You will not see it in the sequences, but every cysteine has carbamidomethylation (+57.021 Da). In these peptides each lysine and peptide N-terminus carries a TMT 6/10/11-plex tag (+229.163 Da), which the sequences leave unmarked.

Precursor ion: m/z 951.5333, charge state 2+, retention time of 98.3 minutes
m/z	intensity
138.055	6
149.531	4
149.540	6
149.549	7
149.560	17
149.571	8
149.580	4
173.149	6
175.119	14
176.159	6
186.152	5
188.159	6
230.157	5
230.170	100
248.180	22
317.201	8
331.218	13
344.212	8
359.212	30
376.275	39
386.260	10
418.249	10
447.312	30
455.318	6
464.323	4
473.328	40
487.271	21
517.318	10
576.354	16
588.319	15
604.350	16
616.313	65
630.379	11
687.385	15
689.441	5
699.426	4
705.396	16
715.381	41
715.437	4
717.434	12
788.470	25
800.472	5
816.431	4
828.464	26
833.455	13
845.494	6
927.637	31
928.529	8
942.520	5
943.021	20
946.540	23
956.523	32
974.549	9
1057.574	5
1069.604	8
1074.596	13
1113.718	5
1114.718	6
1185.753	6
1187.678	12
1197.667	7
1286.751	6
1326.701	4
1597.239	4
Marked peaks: tag ion = 230.17, b3 = 616.31, b4 = 715.38, y1 = 376.28, b6 = 956.52, y2 = 447.31, b1 = 359.21, b5 = 828.46, y6 = 946.54, b2 = 487.27, p-NH3 2+ = 943.02, y4 = 705.40, y3 = 576.35, a3 = 588.32, y4-H2O = 687.39, y7 = 1074.60, y5 = 833.46, a1 = 331.22, y8 = 1187.68, b7 = 1069.60, y6-H2O = 928.53, b8 = 1197.67, y9 = 1286.75, a5 = 800.47, y7-NH3 = 1057.57, p-H2O 2+ = 942.52, y5-NH3 = 816.43, b9 = 1326.70
Peptide call: EQEVLQLQEEAK (prob. 99%)
Chemical formula: C77[13C]8H142N18[15N]2O28; Explained intensity: 62%; Bond coverage: 11 of 11; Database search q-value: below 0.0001; From protein: Small ribosomal subunit protein mS26 (MRPS26, A0A8D1E475); Location: 205-216; Protein's organism: Sus scrofa

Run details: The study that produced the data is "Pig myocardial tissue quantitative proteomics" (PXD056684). The sample material stems from Sus scrofa domesticus. Sample conditions: strain: Large White; material: myocardial tissue. Enzyme: trypsin. MS2 spectra: HCD, acquired on Orbitrap Fusion.